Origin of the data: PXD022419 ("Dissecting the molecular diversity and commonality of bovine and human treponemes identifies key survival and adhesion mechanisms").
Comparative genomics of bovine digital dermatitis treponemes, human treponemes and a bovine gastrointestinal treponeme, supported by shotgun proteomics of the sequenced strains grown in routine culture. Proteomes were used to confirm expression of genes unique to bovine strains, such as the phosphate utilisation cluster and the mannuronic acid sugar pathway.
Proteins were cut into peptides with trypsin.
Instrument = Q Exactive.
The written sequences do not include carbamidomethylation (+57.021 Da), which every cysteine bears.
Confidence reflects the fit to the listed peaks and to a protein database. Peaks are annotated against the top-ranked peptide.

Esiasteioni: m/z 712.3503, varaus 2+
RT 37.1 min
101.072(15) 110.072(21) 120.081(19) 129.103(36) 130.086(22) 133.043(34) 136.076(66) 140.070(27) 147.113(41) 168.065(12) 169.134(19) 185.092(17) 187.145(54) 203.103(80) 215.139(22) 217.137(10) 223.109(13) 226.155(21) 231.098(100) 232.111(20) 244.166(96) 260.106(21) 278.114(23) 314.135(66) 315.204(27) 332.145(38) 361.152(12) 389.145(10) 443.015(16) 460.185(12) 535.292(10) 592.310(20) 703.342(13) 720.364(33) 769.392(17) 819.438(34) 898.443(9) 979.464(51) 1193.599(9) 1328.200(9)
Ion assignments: 147.113 y(1), 244.166 y(2), 315.204 y(3), 535.292 y(5), 592.310 y(6), 720.364 y(7), 819.438 y(8), 979.464 y(9), 1193.599 y(11), 231.098 b(2), 332.145 b(3), 129.103 y(1)-H2O, 130.086 y(1)-NH3, 226.155 y(2)-H2O, 314.135 b(3)-H2O, 203.103 a(2), 703.342 prec-H2O++, 187.145 int(TL-CO), 215.139 int(TL), 232.111 int(CV-CO), 260.106 int(CV), 278.114 int(GGY), 101.072 Imm-Q, 133.043 Imm-C(cam), 136.076 Imm-Y
Likeliest peptide: TETLCVQGGYAPK (0.99)
PTMs: only the fixed ones
Monoisotopic mass: 1422.6813 Da
Precursor error: +3.3 ppm
Explained intensity: 81%
Backbone bonds with an ion: 10 of 12
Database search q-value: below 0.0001
Source protein: Cys/Met metabolism PLP-dependent enzyme (Modular protein) (FUT82_05550, A0A0B7GZS7)
Neutral mass: 1422.686 Da
Order taken from the database: T1-E2, G9-Y10